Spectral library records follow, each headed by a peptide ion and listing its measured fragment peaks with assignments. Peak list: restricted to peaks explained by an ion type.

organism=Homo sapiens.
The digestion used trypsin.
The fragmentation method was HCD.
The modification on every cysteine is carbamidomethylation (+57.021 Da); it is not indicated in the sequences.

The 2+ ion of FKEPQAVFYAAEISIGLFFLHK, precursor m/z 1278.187
110.071  0.23 H immonium
129.102  0.29 y(1)-H2O
226.118  0.42 internal-PQ
266.161  0.29 y(2)-H2O
276.170  0.26 b(2)
284.171  0.66 y(2)
297.155  0.62 internal-PQA
396.224  0.63 internal-PQAV
405.212  0.60 b(3)
543.292  0.20 internal-PQAVF
544.324  0.33 y(4)
691.392  0.34 y(5)
701.364  0.29 b(6)
782.425  0.21 b(7)-H2O
800.428  0.81 b(7)
861.496  0.67 y(7)
947.496  0.38 b(8)
974.589  0.21 y(8)
1061.615  0.76 y(9)
1076.088  0.75 y(19)++
1110.559  0.29 b(9)
1174.697  0.37 y(10)
1181.599  0.24 b(10)
1252.643  0.19 b(11)
1269.679  0.38 precursor-NH3++
1303.745  0.44 y(11)
1374.777  0.62 y(12)
1445.812  0.64 y(13)
1608.876  0.71 y(14)
1755.942  1.00 y(15)
1855.017  0.37 y(16)
Estimated probability: 99%

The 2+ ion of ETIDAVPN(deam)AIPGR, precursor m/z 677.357
155.081  0.14 internal-PG
159.076  0.05 internal-DA-CO
175.119  0.29 y(1)
187.071  0.10 internal-DA
201.122  0.09 internal-ID-CO
213.087  0.18 b(2)-H2O
229.118  0.18 internal-ID
231.097  0.10 b(2)
284.124  0.10 internal-PN(deam)A
300.155  0.18 internal-IDA
312.167  0.21 y(3)-NH3
326.170  0.12 b(3)-H2O
329.193  0.29 y(3)
397.210  0.05 internal-PN(deam)AI
441.197  0.20 b(4)-H2O
512.237  0.05 b(5)-H2O
513.314  0.94 y(5)
628.342  0.21 y(6)
725.393  1.00 y(7)
1010.523  0.05 y(10)
Estimated probability: 99%

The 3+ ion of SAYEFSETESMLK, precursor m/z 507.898
102.055  0.33 E immonium
104.053  0.08 M immonium
120.081  0.71 F immonium
129.102  0.18 y(1)-H2O
130.086  0.06 y(1)-NH3
131.082  0.51 a(2)
136.076  1.00 Y immonium
147.113  0.25 y(1)
159.076  0.21 b(2)
199.071  0.13 internal-SE-H2O
217.081  0.05 internal-SE
260.198  0.19 y(2)
265.118  0.28 internal-YE-CO
293.113  0.39 internal-YE
322.140  0.07 b(3)
346.138  0.06 internal-AYE-H2O
364.152  0.05 internal-AYE
391.236  0.08 y(3)
451.180  0.06 b(4)
478.271  0.28 y(4)
607.311  0.18 y(5)
708.361  0.34 y(6)
906.417  0.14 y(8)-H2O
Estimated probability: 99%